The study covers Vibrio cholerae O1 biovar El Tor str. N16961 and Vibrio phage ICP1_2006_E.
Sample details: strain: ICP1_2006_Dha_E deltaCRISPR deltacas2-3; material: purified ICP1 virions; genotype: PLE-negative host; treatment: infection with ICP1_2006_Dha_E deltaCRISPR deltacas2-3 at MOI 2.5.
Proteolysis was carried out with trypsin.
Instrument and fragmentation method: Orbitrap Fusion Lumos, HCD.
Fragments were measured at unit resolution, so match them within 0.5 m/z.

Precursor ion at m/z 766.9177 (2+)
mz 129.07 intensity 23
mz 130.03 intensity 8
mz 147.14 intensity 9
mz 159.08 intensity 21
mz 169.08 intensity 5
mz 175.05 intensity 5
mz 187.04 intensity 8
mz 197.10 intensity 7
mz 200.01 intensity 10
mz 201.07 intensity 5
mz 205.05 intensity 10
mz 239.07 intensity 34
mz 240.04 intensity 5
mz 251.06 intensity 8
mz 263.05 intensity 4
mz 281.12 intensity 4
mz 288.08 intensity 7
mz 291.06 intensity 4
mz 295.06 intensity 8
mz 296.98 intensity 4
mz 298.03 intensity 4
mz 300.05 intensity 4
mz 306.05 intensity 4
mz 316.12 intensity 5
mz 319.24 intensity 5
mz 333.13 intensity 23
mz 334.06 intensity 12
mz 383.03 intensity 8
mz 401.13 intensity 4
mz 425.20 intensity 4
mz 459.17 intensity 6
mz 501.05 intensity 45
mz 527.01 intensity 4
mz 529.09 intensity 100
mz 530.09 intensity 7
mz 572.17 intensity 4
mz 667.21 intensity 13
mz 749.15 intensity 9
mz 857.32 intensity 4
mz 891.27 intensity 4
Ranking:
1) FGEVSQKDIPVWK, 98%
Modifications: none; Elemental formula: C72H109N17O20; Calculated mass: 1531.8035 Da; Error: +11.3 ppm; Protein: Uncharacterized protein ORF127 (ORF127, F1D1F0); Neutral mass: 1531.821 Da
Labelled peaks: y1-H2O (129.07), y1 (147.14), imm(W) (159.08), b2-H2O (187.04), b2 (205.05), a3 (306.05), y2 (333.13), b3 (334.06), y4 (529.09), y4 isotope (530.09), b8 (891.27)